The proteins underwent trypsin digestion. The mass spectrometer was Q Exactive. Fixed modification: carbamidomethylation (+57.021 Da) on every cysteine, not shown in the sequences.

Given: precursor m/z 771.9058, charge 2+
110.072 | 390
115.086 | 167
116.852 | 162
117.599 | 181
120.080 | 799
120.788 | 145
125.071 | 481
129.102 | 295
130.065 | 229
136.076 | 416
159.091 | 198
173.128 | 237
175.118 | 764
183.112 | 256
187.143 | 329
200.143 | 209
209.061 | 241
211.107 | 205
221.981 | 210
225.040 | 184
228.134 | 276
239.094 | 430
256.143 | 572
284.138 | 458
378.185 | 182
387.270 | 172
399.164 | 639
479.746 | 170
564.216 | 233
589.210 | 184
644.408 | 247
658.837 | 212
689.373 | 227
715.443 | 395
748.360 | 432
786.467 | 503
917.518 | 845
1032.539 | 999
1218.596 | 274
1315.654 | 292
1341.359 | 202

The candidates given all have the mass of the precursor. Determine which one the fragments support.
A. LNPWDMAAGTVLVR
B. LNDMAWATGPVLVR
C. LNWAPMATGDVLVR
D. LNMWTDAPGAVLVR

The answer is LNPWDMAAGTVLVR, option A. Matched b and y ions stand at 7 for A, 3 for B, 3 for C and 3 for D.

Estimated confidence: 99%
Fragment matches:
| m/z | ion |
|---|---|
| 175.12 | y1 |
| 387.27 | y3 |
| 644.41 | y6 |
| 715.44 | y7 |
| 917.52 | y9 |
| 1032.54 | y10 |
| 228.13 | b2 |
| 211.11 | b2-NH3 |
| 399.16 | int PWD |
| 159.09 | imm W |